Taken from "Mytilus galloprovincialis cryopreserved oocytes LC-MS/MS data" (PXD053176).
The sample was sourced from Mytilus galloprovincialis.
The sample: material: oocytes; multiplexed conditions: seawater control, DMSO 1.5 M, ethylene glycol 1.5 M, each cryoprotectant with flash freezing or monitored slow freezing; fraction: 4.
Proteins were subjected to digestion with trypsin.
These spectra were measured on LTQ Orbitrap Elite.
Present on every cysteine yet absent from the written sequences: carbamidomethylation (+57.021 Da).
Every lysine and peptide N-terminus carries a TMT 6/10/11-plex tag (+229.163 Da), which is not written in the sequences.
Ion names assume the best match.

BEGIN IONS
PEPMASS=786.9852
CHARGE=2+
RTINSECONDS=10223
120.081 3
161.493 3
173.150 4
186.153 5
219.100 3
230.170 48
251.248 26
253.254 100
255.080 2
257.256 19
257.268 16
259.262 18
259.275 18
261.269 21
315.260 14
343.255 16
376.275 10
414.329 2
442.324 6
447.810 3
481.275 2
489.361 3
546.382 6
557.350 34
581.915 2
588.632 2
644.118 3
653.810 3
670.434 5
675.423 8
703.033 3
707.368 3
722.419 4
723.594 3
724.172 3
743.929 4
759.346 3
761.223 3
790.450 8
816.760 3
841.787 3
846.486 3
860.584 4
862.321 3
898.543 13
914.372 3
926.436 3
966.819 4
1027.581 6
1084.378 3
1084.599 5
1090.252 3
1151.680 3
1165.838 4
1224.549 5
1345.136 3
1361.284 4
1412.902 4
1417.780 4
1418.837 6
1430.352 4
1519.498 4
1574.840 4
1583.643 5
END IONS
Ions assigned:
- 376.275: y1 +K
- 489.361: y2 +L
- 546.382: y3 +G
- 675.423: y4 +E
- 790.450: y5 +D
- 343.255: b1 +L
- 442.324: b2 +V
- 557.350: b3 +D
- 670.434: b4 +L
- 898.543: b6 +LD
- 1027.581: b7 +E
- 1084.599: b8 +G
- 315.260: a1
- 414.329: a2
- 230.170: intact tag
Peptide candidates:
1) LVDLLDEGLK - 99%
Modifications: only the fixed ones | Calculated mass: 1571.9540 Da | Error: +1.2 ppm | Explained intensity: 34% | Bonds covered: 9 of 9 | Protein's organism: Mytilus galloprovincialis | Stretches of unproven order: none